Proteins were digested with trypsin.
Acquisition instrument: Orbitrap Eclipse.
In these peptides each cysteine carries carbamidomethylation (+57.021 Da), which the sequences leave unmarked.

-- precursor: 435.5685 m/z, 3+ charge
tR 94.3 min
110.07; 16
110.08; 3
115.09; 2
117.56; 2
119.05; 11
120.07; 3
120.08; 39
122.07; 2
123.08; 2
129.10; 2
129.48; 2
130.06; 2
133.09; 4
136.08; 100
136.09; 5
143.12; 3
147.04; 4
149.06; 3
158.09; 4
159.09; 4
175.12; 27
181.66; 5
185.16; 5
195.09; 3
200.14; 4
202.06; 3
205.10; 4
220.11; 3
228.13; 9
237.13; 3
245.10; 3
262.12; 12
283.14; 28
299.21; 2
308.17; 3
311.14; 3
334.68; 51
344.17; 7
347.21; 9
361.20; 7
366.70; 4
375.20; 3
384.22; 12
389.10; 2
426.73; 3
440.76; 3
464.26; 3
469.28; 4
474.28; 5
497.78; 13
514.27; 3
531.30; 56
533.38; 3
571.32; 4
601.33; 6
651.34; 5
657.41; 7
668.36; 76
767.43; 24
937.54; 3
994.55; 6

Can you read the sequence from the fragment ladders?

The precursor appears at m/z 435.5685 with charge 3+; its neutral mass is 1303.684 Da.

Starting from water plus a proton (19.018), the y series reads from the C-terminus:
y1 175.12: +156.10 = R
y2 361.20: +186.08 = W
y3 474.28: +113.08 = L/I
y4 531.30: +57.02 = G
y5 668.36: +137.06 = H
y6 767.43: +99.07 = V
y8 937.54: +170.11 = a gap that fits A + V, or G + L/I (order open)
y9 994.55: +57.01 = G
Between the last y ion and the whole peptide (MH+): 310.14 = a gap that fits F + Y (order open)

The steps fix (310.14 Da)G(170.11 Da)VHGLWR, where a mass stands for residues that they leave open. Read L as L or I.

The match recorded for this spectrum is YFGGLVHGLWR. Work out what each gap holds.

310.14 = YF (calculated 310.132)
170.11 = GL (calculated 170.106)
Calculated mass 1303.683 Da; observed 1303.684 Da.

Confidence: 0.99
Matched peaks: 175.12 y1; 361.20 y2; 474.28 y3; 531.30 y4; 668.36 y5; 334.68 y5(2+); 767.43 y6; 384.22 y6(2+); 440.76 y7(2+); 937.54 y8; 469.28 y8(2+); 994.55 y9; 497.78 y9(2+); 571.32 y10(2+); 311.14 b2; 158.09 y1-NH3; 344.17 y2-NH3; 514.27 y4-NH3; 651.34 y5-NH3; 283.14 a2; 195.09 internal HG; 205.10 internal FG; 228.13 internal GGL; 237.13 internal VH; 262.12 internal FGG; 308.17 internal HGL; 375.20 internal FGGL; 110.07 immonium H; 120.08 immonium F; 136.08 immonium Y; 159.09 immonium W